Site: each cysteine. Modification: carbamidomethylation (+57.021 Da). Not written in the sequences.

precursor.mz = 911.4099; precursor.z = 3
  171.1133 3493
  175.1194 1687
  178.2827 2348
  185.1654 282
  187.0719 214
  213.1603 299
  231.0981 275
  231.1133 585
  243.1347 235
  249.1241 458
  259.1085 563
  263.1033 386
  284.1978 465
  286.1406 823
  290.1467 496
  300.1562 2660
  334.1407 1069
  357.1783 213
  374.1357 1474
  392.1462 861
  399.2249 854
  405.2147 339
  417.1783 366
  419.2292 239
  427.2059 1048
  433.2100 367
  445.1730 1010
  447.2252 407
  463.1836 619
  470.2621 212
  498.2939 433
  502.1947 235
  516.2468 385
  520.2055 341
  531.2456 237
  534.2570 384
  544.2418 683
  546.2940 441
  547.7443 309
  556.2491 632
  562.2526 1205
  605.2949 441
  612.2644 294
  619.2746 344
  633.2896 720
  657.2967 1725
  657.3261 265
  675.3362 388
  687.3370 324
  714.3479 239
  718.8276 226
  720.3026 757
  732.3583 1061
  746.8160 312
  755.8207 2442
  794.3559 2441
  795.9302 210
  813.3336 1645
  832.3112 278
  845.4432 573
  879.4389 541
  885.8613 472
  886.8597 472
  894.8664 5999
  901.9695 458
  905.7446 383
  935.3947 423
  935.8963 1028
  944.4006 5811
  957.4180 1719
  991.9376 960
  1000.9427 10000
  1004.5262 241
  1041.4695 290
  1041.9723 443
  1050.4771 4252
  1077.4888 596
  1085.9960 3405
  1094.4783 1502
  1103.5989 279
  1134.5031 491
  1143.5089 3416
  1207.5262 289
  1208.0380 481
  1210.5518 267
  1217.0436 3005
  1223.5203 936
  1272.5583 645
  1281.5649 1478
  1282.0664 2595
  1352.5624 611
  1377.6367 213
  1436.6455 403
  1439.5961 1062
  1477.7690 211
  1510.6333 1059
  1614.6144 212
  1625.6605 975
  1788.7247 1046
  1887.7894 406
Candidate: GIEFDAVLVYDASEEHYHTEHDR
Certainty: very high, 99%
Other contenders: none found
Mods: none | Calculated mass: 2731.2150 Da | Precursor error: -2.6 ppm | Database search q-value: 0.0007 | Precursor neutral mass: 2731.208 Da
Identified fragments: [(1000.94, "y16++"), (894.87, "y14++"), (944.40, "y15++"), (1050.48, "y17++"), (171.11, "b2"), (1143.51, "y19++"), (1086.00, "y18++"), (1217.04, "y20++"), (300.16, "b3"), (1282.07, "y21++ M+1"), (755.82, "y12++"), (794.36, "y6"), (657.30, "y5"), (957.42, "y7"), (175.12, "y1"), (813.33, "y13++"), (1094.48, "y8"), (1281.56, "y21++"), (374.14, "EFD-H2O internal"), (562.25, "b5"), (334.14, "FDA internal"), (1439.60, "y11"), (732.36, "b7"), (1510.63, "y12"), (427.21, "y3"), (1788.72, "y14"), (1625.66, "y13"), (991.94, "y16-H2O++"), (1223.52, "y9"), (392.15, "EFD internal"), (399.22, "DAVL internal"), (286.14, "DAV internal"), (720.30, "y11++"), (633.29, "b6"), (544.24, "b5-H2O"), (1272.56, "y21-H2O++"), (556.25, "y4"), (463.18, "EFDA internal"), (1352.56, "y10"), (1077.49, "y18-NH3++"), (845.44, "b8"), (290.15, "y2"), (1134.50, "y19-H2O++"), (1208.04, "y20-H2O++"), (885.86, "y14-H2O++"), (284.20, "AVL internal"), (1041.97, "y17-NH3++"), (605.29, "a6"), (935.39, "y15-H2O++"), (447.23, "b4"), (1887.79, "y15"), (263.10, "FD internal"), (534.26, "a5"), (905.74, "prec-NH3+++"), (433.21, "FDAV internal"), (746.82, "y12-H2O++"), (547.74, "y8++"), (213.16, "VL internal"), (612.26, "y9++"), (1041.47, "y17-H2O++"), (185.17, "VL-CO internal"), (231.10, "TE internal"), (714.35, "b7-H2O"), (419.23, "a4"), (243.13, "IE internal"), (187.07, "DA internal")]

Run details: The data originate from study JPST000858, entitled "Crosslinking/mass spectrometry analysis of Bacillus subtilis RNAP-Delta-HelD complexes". Conditions of this sample: organism: Bacillus subtilis; material: purified RNA polymerase complex; genotype: RNAP from helD and rpoE (delta) deletion strain; treatment: delta and HelD added; extract: SEC-enriched crosslinked peptides; fraction: SEC fraction 8. Protease used: trypsin. The measurements were made on Orbitrap Fusion Lumos.